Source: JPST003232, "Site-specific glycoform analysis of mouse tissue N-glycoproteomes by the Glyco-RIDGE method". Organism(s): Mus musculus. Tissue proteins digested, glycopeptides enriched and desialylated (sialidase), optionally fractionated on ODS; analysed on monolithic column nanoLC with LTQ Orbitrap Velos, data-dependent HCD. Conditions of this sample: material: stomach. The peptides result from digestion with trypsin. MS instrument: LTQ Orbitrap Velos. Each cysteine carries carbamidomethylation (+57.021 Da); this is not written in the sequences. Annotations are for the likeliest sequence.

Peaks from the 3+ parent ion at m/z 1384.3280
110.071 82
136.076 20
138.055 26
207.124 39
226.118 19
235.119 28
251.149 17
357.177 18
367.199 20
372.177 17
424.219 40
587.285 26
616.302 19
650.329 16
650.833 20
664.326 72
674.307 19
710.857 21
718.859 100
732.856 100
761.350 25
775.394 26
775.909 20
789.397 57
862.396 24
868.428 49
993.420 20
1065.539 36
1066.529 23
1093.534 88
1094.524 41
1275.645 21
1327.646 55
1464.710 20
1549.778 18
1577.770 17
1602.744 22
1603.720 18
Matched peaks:
110.071 → imm. H
136.076 → imm. Y
207.124 → int PH-CO
226.118 → int QP
235.119 → int PH
251.149 → int HI
357.177 → int PTSA
367.199 → y3
372.177 → y7-H2O²⁺
424.219 → y4
587.285 → y5
664.326 → b11²⁺
674.307 → y6
732.856 → b12²⁺
761.350 → y7
789.397 → b13²⁺
862.396 → y8
868.428 → b7
993.420 → y9
1065.539 → b19²⁺
1093.534 → b9
1327.646 → b11
1464.710 → b12
1577.770 → b13
1602.744 → y14
Proposed sequence: RPTEQQQPQPHHIPTSAPVYQQPQQQQMTSSYGGYK, 0.90
Precursor error: -2.3 ppm; Bonds covered: 14 of 35; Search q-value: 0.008; Protein: LIM and SH3 domain protein 1 (Lasp1, Q61792); Protein positions: 154-189; Measured neutral mass: 4149.962 Da; Residues whose order the peaks leave open: R1-Q7, P8-Q9, P10-H11, P14-V19, Y20-Q22, P23-Q27, G34-K36